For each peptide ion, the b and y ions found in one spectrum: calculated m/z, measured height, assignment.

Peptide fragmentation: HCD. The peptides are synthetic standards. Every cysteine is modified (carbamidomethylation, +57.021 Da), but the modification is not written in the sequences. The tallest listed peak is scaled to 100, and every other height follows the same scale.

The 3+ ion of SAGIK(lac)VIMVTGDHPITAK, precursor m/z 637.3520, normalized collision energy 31
147.113,38 = y1
159.076,77 = b2
216.098,100 = b3
218.150,14 = y2
319.198,25 = y3
329.182,27 = b4
333.700,7 = y6^2
371.229,83 = b7^2
391.214,5 = y7^2
419.725,4 = y8^2
432.282,2 = y4
470.248,49 = y9^2
519.783,20 = y10^2
529.298,16 = b5
529.334,62 = y5
585.303,47 = y11^2
628.366,12 = b6
641.845,29 = y12^2
666.393,29 = y6
691.379,25 = y13^2
741.451,3 = b7
781.420,6 = y7
791.437,15 = y14^2
796.429,1 = b15^2
838.442,33 = y8
876.490,5 = y16^2
939.489,77 = y9
1038.558,37 = y10
1072.607,1 = b10
1169.598,46 = y11
1282.682,27 = y12
1381.751,7 = y13
1581.867,1 = y14

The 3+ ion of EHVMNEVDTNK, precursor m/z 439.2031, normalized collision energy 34
131.081,19 = y2^2
147.113,100 = y1
261.156,47 = y2
267.109,54 = b2
362.203,34 = y3
366.177,90 = b3
477.230,95 = y4
497.218,13 = b4
576.299,34 = y5
611.261,17 = b5
740.303,32 = b6

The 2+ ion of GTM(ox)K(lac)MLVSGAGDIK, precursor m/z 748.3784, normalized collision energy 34
147.113,25 = y1
159.076,4 = b2
260.197,47 = y2
306.112,14 = b3
375.224,6 = y3
432.245,19 = y4
503.282,9 = y5
506.228,22 = b4
560.304,43 = y6
561.270,11 = b11^2
637.268,8 = b5
647.336,100 = y7
669.344,8 = y12^2
746.404,68 = y8
750.352,6 = b6
849.421,3 = b7
859.488,79 = y9
990.529,72 = y10
1190.645,40 = y11

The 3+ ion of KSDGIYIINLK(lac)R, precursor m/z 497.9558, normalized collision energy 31
166.084,25 = b3^2
175.119,30 = y1
216.134,2 = b2
244.663,1 = y3^2
331.161,5 = b3
332.669,2 = b6^2
375.235,21 = y2
388.183,3 = b4
389.211,1 = b7^2
488.319,27 = y3
501.267,20 = b5
602.362,100 = y4
664.330,45 = b6
715.446,38 = y5
777.414,38 = b7
828.530,4 = y6
991.594,1 = y7
1004.541,1 = b9
1117.625,1 = b10

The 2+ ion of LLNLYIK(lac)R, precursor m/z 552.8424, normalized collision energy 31
175.119,49 = y1
227.175,41 = b2
326.195,5 = y4^2
341.218,35 = b3
375.235,15 = y2
454.302,3 = b4
465.787,1 = b7^2
488.319,33 = y3
617.366,2 = b5
651.382,79 = y4
764.466,27 = y5
878.509,100 = y6
991.594,20 = y7

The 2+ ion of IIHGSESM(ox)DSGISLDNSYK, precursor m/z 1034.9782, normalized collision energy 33
147.113,33 = y1
310.176,52 = y2
364.234,100 = b3
397.208,36 = y3
421.256,17 = b4
508.288,17 = b5
511.251,76 = y4
626.278,49 = y5
637.330,21 = b6
739.362,29 = y6
826.394,76 = y7
921.894,60 = y17^2
996.500,19 = y9
1083.532,38 = y10
1130.478,19 = b11
1198.559,20 = y11
1243.562,18 = b12
1705.722,19 = y16

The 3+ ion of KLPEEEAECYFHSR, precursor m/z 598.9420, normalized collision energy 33
175.119,72 = y1
200.109,12 = y3^2
242.186,26 = b2
262.151,54 = y2
273.643,9 = y4^2
355.174,6 = y5^2
399.206,77 = b7^2
399.210,77 = y3
435.190,21 = y6^2
499.711,5 = y7^2
535.230,20 = y8^2
546.278,85 = y4
597.324,5 = b5
599.751,10 = y9^2
664.272,19 = y10^2
709.342,70 = y5
726.367,6 = b6
728.794,18 = y11^2
777.320,100 = y12^2
833.862,7 = y13^2
869.372,71 = y6
926.447,10 = b8
998.415,62 = y7
1069.452,55 = y8
1086.477,6 = b9
1198.495,41 = y9
1327.537,52 = y10
1456.580,24 = y11

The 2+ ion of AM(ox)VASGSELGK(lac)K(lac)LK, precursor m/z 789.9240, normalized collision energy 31
147.113,17 = y1
219.080,100 = b2
260.197,5 = y2
318.148,52 = b3
389.185,10 = b4
460.313,16 = y3
476.217,5 = b5
533.239,4 = b6
552.319,1 = y9^2
560.271,1 = b11^2
631.354,2 = y11^2
660.329,1 = b12^2
660.429,6 = y4
680.888,2 = y12^2
717.451,22 = y5
830.535,13 = y6
862.398,3 = b9
919.419,1 = b10
959.577,8 = y7
1046.609,4 = y8
1103.631,28 = y9
1119.535,1 = b11
1190.663,46 = y10
1261.700,36 = y11
1319.651,1 = b12
1360.768,21 = y12

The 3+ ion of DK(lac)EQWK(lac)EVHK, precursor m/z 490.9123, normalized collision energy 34
147.113,59 = y1
284.172,87 = y2
316.150,72 = b2
356.703,13 = y5^2
383.240,38 = y3
445.193,44 = b3
449.743,18 = y6^2
512.283,82 = y4
513.772,4 = y7^2
573.251,18 = b4
578.293,8 = y8^2
594.283,3 = b8^2
712.399,100 = y5
759.331,12 = b5
898.478,53 = y6
1155.579,3 = y8